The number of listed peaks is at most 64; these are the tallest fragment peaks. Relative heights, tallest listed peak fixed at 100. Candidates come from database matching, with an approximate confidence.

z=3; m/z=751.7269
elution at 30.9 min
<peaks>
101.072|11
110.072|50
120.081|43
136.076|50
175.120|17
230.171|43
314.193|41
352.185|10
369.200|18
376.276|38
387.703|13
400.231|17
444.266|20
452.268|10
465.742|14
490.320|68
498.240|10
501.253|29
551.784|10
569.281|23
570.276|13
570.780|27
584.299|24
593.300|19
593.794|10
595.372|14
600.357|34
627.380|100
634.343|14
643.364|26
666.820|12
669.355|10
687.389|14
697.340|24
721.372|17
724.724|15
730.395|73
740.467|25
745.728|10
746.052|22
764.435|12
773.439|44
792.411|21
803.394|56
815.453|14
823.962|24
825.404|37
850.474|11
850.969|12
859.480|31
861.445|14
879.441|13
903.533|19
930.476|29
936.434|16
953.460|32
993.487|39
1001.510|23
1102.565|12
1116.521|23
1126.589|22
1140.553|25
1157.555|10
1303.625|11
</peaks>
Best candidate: (tmt)-VDGVSQDATTM(ox)YIHNK(tmt) (0.99)
Mods: a TMT 6/10/11-plex tag on the N-terminus, oxidation on M11 and a TMT 6/10/11-plex tag on K16; Monoisotopic mass: 2252.1513 Da; Cleavages seen: 12 of 15; Measured neutral mass: 2252.159 Da
What each peak is: immonium Q (101.072); immonium H (110.072); immonium Y (136.076); cleaved tag (230.171); y3++ (314.193); y1 (376.276); b2 (444.266); y5++ (452.268); y2 (490.320); b4 (600.357); y3 (627.380); b5 (687.389); precursor-CH4SO+++ (730.395); y4 (740.467); precursor-H2O+++ (745.728); precursor-NH3+++ (746.052); b6 (815.453); y5 (903.533); b7 (930.476); b8 (1001.510); b9 (1102.565)

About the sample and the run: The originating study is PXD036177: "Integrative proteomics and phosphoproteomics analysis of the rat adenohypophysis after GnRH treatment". Sample: Rattus norvegicus. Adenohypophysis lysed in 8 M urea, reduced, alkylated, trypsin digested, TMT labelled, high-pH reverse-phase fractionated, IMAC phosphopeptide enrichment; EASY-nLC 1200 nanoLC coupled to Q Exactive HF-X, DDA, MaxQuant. Sample conditions: material: adenohypophysis; multiplexed conditions: negative control and GnRH (gonadorelin) treated. Proteins were digested with trypsin. Frag. method: HCD.